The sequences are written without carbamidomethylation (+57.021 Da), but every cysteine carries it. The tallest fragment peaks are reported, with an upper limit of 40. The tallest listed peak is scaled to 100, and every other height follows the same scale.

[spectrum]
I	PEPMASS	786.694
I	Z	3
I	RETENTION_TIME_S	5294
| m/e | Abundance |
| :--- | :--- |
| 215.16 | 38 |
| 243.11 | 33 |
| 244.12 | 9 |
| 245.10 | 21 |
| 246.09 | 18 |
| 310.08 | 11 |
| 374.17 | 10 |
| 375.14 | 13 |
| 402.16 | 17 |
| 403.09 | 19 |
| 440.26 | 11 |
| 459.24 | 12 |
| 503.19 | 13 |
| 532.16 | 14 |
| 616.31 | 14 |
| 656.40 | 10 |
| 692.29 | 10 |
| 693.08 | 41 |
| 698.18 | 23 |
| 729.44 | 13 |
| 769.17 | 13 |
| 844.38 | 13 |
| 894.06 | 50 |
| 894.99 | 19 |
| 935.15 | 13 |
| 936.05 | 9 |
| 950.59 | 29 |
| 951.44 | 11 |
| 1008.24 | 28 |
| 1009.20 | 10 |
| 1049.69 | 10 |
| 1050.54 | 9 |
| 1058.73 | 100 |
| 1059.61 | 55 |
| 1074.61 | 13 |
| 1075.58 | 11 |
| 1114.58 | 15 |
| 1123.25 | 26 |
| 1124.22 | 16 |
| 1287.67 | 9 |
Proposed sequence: LETDISQMQGEMEDILQEAR and a sodium ion in place of a proton (+21.982 Da), position not fixed by the fragments (90%)
Protein's organism: Homo sapiens
Assignments: a2+ at 215.16, b2+ at 243.11, y2+ at 246.09, y3+ at 375.14, b4+ at 459.24, y4+ at 503.19, y5+ at 616.31, b12++ at 693.08, y6+ at 729.44, y7+ at 844.38, y15++ at 894.06, y16++ at 950.59, y17++ at 1008.24, y18++ at 1058.73, y19++ at 1123.25

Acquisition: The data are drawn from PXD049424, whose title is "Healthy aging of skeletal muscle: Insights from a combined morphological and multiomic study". Sample source (organism): Homo sapiens. Experimental condition: material: skeletal muscle biopsy; clinical group: healthy (no neuromuscular disorder); extract: whole tissue protein lysate, tryptic digest. The protease used was trypsin. The instrument in this experiment was Orbitrap Fusion Lumos; ions were fragmented by HCD. Fragments were measured at unit resolution, so match them within 0.5 m/z.